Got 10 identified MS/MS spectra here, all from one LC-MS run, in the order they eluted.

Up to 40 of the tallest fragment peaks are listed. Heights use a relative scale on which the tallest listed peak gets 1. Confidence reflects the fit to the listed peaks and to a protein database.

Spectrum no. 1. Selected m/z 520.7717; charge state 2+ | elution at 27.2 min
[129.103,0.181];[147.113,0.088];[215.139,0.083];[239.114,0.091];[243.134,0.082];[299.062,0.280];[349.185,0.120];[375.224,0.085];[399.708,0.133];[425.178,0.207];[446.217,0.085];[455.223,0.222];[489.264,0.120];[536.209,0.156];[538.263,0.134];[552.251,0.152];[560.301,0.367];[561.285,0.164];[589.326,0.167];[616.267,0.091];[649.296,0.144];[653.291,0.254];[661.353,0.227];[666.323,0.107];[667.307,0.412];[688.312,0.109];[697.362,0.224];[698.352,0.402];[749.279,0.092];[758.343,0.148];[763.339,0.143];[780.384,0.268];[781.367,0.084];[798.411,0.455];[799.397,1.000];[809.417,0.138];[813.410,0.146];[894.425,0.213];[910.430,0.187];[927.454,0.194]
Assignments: 129.103 -> y1-H2O, 147.113 -> y1, 215.139 -> a2, 239.114 -> int(TH), 243.134 -> b2, 349.185 -> y6²⁺, 399.708 -> y7²⁺, 425.178 -> int(THAD), 455.223 -> y8-H2O²⁺, 489.264 -> y4, 560.301 -> y5, 649.296 -> b6-H2O, 667.307 -> b6, 697.362 -> y6, 780.384 -> b7, 798.411 -> y7, 894.425 -> b8, 910.430 -> y8-NH3, 927.454 -> y8
Proposed sequence: LQ[+0.9840]THADLNK [very high, 99%]

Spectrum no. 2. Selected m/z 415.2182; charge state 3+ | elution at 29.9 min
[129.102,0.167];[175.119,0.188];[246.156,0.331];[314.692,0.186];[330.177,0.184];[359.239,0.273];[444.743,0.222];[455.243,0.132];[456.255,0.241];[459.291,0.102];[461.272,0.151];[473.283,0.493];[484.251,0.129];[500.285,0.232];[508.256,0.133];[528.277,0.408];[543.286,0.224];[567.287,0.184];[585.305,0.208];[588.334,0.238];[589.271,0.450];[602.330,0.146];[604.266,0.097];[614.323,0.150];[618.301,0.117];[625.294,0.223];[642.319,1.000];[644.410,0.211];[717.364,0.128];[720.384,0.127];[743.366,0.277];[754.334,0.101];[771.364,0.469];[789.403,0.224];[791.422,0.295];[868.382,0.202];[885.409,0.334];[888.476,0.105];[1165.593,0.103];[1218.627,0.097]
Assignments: 175.119 -> y1, 246.156 -> y2, 359.239 -> y3, 456.255 -> y4-NH3, 473.283 -> y4, 500.285 -> a4, 528.277 -> b4, 585.305 -> y5-NH3, 602.330 -> y5, 614.323 -> a5, 625.294 -> b5-NH3, 642.319 -> b5, 743.366 -> a6, 754.334 -> b6-NH3, 771.364 -> b6, 868.382 -> b7-NH3, 885.409 -> b7
Proposed sequence: LRQ[+0.9840]ENENLAR [high, 90%] / LRQEN[+0.9840]ENLAR [very low, 5%]
Localization is not certain.

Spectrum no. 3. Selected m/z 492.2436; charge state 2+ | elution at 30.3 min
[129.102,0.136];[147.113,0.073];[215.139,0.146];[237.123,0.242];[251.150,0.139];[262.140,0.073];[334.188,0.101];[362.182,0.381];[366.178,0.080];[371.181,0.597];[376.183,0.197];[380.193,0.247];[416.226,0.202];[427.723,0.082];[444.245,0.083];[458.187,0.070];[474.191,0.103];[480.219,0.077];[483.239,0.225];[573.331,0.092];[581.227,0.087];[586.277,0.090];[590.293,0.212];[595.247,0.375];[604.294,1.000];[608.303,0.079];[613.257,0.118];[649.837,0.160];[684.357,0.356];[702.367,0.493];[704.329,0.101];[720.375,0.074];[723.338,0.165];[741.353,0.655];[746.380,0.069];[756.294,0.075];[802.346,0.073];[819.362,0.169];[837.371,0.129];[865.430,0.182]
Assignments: 129.102 -> y1-H2O, 147.113 -> y1, 215.139 -> a2, 251.150 -> int(LH), 262.140 -> y2, 362.182 -> b3-H2O, 366.178 -> int(HLD), 371.181 -> y6²⁺, 376.183 -> y3, 380.193 -> b3, 427.723 -> y7²⁺, 458.187 -> int(LDNN[+0.9840]), 480.219 -> int(HLDN), 483.239 -> prec-H2O²⁺, 586.277 -> y5-H2O, 590.293 -> b5-H2O, 604.294 -> y5, 608.303 -> b5, 723.338 -> y6-H2O, 741.353 -> y6, 819.362 -> b7-H2O, 837.371 -> b7
Proposed sequence: ELHLDNN[+0.9840]K [very high, 99%]

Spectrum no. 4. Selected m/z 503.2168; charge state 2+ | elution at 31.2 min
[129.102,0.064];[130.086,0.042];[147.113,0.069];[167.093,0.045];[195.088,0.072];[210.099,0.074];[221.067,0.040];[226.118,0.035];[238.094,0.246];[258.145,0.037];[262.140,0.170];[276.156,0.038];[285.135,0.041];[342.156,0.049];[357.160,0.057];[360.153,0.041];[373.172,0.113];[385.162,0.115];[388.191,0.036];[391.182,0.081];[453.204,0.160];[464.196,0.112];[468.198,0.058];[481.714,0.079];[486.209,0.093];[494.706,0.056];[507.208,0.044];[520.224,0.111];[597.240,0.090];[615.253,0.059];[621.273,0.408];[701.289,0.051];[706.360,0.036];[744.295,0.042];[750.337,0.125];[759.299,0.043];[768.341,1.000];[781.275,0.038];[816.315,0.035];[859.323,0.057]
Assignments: 129.102 -> y1-H2O, 130.086 -> y1-NH3, 147.113 -> y1, 210.099 -> a2, 238.094 -> b2, 262.140 -> y2, 285.135 -> int(HF), 373.172 -> y3-H2O, 385.162 -> b3, 391.182 -> y3, 453.204 -> y7²⁺, 468.198 -> b4-H2O, 486.209 -> b4, 494.706 -> prec-NH3²⁺, 507.208 -> int(FTEE), 520.224 -> y4, 597.240 -> b5-H2O, 615.253 -> b5, 621.273 -> y5, 744.295 -> b6, 750.337 -> y6-H2O, 768.341 -> y6, 859.323 -> b7
Proposed sequence: [+43.0058]-GHFTEEDK [high, 90%]

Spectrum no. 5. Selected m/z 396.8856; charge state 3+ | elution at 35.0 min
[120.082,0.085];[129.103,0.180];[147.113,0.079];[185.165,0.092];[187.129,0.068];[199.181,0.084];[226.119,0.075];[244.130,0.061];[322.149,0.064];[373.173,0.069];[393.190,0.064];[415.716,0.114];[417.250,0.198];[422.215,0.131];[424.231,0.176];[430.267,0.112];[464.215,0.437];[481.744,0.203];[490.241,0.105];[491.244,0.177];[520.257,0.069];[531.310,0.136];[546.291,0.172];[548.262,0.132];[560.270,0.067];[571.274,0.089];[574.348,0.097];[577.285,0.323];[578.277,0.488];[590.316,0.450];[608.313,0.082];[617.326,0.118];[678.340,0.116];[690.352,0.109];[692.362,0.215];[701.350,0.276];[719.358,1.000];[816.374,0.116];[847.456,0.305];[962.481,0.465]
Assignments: 129.103 -> y1-H2O, 147.113 -> y1, 199.181 -> a2, 244.130 -> int(DK), 373.173 -> int(DKE), 415.716 -> y7-NH3²⁺, 424.231 -> y7²⁺, 481.744 -> y8²⁺, 590.316 -> y5, 701.350 -> y6-H2O, 719.358 -> y6, 847.456 -> y7, 962.481 -> y8
Proposed sequence: LIDKESENIK [very high, 99%]

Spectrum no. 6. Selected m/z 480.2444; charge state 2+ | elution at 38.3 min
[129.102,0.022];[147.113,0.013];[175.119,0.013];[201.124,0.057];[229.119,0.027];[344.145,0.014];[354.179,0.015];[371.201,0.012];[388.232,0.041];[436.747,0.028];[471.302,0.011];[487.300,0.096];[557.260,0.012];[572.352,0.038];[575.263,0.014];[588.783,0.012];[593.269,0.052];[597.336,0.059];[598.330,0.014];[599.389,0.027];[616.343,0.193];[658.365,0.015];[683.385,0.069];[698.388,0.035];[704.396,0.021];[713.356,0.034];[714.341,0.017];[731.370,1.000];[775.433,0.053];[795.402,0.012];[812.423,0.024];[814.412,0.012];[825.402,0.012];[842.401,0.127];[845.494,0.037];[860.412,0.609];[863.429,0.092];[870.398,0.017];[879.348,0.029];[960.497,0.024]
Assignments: 175.119 -> y1, 201.124 -> a2, 229.119 -> b2, 344.145 -> b3, 371.201 -> y3-NH3, 388.232 -> y3, 487.300 -> y4, 616.343 -> y5, 713.356 -> y6-H2O, 714.341 -> y6-NH3, 731.370 -> y6, 842.401 -> y7-H2O, 860.412 -> y7
Proposed sequence: VEDQ[+0.9840]VNVR [very high, 99%]

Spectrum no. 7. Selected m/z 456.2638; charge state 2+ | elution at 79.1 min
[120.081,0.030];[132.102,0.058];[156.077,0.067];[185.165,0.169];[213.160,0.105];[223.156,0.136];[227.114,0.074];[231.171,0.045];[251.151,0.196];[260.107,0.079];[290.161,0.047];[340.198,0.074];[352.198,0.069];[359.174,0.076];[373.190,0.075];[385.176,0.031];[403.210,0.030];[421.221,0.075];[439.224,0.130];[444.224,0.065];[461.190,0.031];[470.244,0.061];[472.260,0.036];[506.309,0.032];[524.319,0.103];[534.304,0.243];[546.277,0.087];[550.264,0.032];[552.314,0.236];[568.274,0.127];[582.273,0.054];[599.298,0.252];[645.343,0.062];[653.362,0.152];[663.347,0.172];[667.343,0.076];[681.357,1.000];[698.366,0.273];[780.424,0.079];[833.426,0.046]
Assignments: 132.102 -> y1, 213.160 -> y2-H2O, 223.156 -> a2, 231.171 -> y2, 251.151 -> b2, 352.198 -> b3, 421.221 -> b4-H2O, 524.319 -> a5, 534.304 -> b5-H2O, 552.314 -> b5, 653.362 -> a6, 663.347 -> b6-H2O, 681.357 -> b6, 780.424 -> b7
Proposed sequence: HITSLEVI [very high, 99%]

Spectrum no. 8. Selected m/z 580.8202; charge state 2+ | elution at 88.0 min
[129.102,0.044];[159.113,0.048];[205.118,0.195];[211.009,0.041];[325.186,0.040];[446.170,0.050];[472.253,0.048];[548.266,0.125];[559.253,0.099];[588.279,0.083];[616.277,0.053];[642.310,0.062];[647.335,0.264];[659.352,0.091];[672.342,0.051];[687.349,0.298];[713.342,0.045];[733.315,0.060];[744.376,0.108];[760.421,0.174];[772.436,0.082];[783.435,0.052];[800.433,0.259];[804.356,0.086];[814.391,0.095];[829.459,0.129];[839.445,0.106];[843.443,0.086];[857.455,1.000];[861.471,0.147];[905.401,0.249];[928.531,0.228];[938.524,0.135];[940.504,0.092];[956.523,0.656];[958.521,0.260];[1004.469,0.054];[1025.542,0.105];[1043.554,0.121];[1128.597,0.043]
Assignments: 205.118 -> y2, 446.170 -> int(GC[+57.0215]EV), 588.279 -> b5, 659.352 -> a6, 687.349 -> b6, 772.436 -> a7, 800.433 -> b7, 829.459 -> a8, 839.445 -> b8-H2O, 857.455 -> b8, 928.531 -> a9, 956.523 -> b9, 1025.542 -> b10-H2O, 1043.554 -> b10
Proposed sequence: KLGC[+57.0215]EVLGVSV [very high, 99%]

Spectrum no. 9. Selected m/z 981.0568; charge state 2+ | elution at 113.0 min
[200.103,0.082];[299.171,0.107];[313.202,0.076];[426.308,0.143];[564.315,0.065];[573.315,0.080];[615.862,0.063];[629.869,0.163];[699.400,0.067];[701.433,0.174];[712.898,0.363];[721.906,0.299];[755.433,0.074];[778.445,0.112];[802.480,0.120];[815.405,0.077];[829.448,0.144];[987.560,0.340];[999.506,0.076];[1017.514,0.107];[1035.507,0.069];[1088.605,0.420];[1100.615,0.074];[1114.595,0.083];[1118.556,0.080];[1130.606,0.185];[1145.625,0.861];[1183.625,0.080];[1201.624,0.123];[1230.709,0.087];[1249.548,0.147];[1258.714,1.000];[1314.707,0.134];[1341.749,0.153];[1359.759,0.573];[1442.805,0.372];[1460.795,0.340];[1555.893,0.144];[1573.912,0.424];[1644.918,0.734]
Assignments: 200.103 -> int(AQ), 299.171 -> y3-H2O, 426.308 -> b4, 564.315 -> b12-H2O²⁺, 573.315 -> b12²⁺, 629.869 -> b13²⁺, 701.433 -> b7, 721.906 -> b15-H2O²⁺, 778.445 -> b16-H2O²⁺, 802.480 -> b8, 987.560 -> b10, 1088.605 -> b11, 1145.625 -> b12, 1230.709 -> a13, 1258.714 -> b13, 1314.707 -> y14-NH3, 1341.749 -> b14-H2O, 1359.759 -> b14, 1442.805 -> b15-H2O, 1460.795 -> b15, 1555.893 -> b16-H2O, 1573.912 -> b16, 1644.918 -> b17
Proposed sequence: KIAIFGATGQTGLTTLAQAV [very high, 99%]

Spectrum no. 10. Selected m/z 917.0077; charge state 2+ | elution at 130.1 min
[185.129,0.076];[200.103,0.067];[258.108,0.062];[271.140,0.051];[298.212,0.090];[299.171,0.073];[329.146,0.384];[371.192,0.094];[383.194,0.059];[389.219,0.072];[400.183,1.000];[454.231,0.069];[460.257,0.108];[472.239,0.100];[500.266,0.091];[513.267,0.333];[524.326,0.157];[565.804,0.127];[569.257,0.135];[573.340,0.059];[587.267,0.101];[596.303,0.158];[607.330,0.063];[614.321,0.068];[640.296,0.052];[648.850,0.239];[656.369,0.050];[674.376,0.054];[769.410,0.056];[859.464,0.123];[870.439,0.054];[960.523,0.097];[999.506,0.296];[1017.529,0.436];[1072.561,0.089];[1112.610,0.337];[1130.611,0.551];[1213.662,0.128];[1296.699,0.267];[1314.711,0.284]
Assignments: 185.129 -> b2, 271.140 -> int(AQA), 298.212 -> b3, 299.171 -> y3-H2O, 371.192 -> y4-NH3, 389.219 -> int(AIFG), 573.340 -> b6, 656.369 -> b7-H2O, 674.376 -> b7, 859.464 -> b9, 960.523 -> b10, 1017.529 -> b11, 1112.610 -> b12-H2O, 1130.611 -> b12, 1213.662 -> b13-H2O, 1314.711 -> b14-H2O
Proposed sequence: IAIFGATGQTGLTTLAQAV [high, 90%]

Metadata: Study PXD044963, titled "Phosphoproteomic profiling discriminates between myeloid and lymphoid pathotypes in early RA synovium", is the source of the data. The sample was sourced from Homo sapiens. The proteins were cleaved with trypsin. Instrument: Q Exactive.